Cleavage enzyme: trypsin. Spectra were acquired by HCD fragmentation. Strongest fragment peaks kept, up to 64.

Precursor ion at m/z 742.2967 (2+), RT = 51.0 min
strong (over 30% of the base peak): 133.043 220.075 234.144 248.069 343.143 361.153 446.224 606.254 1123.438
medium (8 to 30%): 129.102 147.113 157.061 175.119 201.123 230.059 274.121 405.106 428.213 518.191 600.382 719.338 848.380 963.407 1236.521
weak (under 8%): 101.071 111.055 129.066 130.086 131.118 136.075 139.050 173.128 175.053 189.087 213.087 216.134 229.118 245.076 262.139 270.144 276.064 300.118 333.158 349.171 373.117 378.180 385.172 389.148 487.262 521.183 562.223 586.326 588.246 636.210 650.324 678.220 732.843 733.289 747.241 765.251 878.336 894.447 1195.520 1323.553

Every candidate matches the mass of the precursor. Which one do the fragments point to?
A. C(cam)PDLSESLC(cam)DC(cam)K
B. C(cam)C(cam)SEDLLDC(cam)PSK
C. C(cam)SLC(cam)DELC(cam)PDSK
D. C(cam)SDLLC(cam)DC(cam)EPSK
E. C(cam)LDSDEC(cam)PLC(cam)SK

It is C, C(cam)SLC(cam)DELC(cam)PDSK. Tally of matched b and y ions: 3 for A, 7 for B, 18 for C, 5 for D and 5 for E.

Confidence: near certain
Identified fragments: 129.102: y1-H2O, 130.086: y1-NH3, 133.043: a1, 147.113: y1, 173.128: internal-SL-CO, 201.123: internal-SL, 213.087: internal-PD, 216.134: y2-H2O, 220.075: a2, 230.059: b2-H2O, 234.144: y2, 245.076: internal-DE, 248.069: b2, 274.121: internal-LC(cam), 276.064: internal-C(cam)D, 300.118: internal-PDS, 333.158: a3, 343.143: b3-H2O, 349.171: y3, 361.153: b3, 373.117: internal-C(cam)PD, 389.148: internal-LC(cam)D, 405.106: internal-C(cam)DE, 428.213: y4-H2O, 446.224: y4, 518.191: internal-LC(cam)DE, 521.183: b4, 562.223: y9++, 588.246: y5-H2O, 606.254: y5, 636.210: b5, 719.338: y6, 733.289: precursor-H2O++, 747.241: b6-H2O, 765.251: b6, 848.380: y7, 878.336: b7, 963.407: y8, 1123.438: y9, 1236.521: y10, 1323.553: y11